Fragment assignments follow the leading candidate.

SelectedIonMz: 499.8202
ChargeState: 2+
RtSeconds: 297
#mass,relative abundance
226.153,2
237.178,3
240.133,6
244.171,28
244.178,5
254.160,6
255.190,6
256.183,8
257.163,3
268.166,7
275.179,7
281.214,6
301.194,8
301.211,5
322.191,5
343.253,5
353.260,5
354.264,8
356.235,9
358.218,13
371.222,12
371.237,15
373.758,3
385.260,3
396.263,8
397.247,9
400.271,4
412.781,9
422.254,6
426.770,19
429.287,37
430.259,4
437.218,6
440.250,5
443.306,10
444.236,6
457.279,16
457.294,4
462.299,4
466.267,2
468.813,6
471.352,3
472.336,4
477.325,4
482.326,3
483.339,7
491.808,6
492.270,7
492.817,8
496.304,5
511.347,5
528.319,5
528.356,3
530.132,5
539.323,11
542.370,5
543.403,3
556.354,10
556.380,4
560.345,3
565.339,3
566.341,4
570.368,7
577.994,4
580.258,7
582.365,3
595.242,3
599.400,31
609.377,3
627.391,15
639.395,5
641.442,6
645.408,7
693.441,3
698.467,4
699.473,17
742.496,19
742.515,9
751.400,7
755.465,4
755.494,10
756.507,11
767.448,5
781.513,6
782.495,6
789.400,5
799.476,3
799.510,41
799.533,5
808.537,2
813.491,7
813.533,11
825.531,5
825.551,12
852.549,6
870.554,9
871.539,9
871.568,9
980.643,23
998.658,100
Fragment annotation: 244.17 is y2 | 443.31 is y4 | 542.37 is y5 | 641.44 is y6 | 742.50 is y7 | 813.53 is y8 | 257.16 is b2 | 358.22 is b3 | 457.28 is b4 | 556.35 is b5 | 627.39 is b6 | 755.47 is b7 | 852.55 is b8 | 426.77 is b8²⁺ | 240.13 is b2-NH3 | 440.25 is b4-NH3 | 539.32 is b5-NH3 | 609.38 is b6-H2O | 429.29 is a4 | 528.36 is a5
Candidate: K[Carbamidomethyl]ATVVAKPK (low); else [Carbamidomethyl]-KATVVAKPK (very low)
Too few site-determining ions to place the modification firmly.
Measured neutral mass: 997.626 Da

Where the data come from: Sample organism: Arabidopsis thaliana. Sample conditions: material: seedlings; time: 10 days; extract: anti-GFP immunoprecipitation. Digestion of the proteins employed trypsin. Acquisition: CID on timsTOF Pro.